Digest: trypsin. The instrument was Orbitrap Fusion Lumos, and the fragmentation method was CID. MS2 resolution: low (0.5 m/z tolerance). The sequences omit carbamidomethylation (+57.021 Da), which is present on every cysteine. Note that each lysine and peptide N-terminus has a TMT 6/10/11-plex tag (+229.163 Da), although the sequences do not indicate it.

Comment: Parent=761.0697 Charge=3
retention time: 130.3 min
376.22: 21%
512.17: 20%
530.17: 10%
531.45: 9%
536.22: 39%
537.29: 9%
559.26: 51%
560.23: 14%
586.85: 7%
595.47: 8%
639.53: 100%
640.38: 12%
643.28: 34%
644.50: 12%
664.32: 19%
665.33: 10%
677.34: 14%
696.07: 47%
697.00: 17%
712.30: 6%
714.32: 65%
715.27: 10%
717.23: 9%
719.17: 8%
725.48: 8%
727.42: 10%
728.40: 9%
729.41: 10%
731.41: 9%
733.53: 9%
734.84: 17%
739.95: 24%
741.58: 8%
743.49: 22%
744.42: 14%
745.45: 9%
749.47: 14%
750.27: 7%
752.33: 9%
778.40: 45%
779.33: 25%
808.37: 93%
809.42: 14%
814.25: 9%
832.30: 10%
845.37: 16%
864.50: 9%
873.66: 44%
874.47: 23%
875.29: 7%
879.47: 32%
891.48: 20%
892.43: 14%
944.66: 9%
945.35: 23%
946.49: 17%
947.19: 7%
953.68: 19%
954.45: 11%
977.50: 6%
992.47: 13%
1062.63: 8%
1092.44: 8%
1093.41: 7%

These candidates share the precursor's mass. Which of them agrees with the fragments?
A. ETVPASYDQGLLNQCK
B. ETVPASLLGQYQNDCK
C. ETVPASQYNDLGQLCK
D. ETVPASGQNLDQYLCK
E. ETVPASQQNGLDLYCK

Answer: A (ETVPASYDQGLLNQCK).

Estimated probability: 99%
What each peak is: {"376.22": "y1", "536.22": "y2", "537.29": "y2 iso1", "559.26": "b3", "560.23": "b3 iso1", "595.47": "y8²⁺", "639.53": "b10²⁺", "664.32": "y3", "665.33": "y3 iso1", "696.07": "b11²⁺", "727.42": "b5", "734.84": "y10²⁺", "743.49": "b12-H2O²⁺", "752.33": "b12²⁺", "778.40": "y4", "779.33": "y4 iso1", "873.66": "b14²⁺", "891.48": "y5", "892.43": "y5 iso1", "953.68": "b15²⁺ or y15-NH3²⁺", "977.50": "b7", "1092.44": "b8", "1093.41": "b8 iso1"}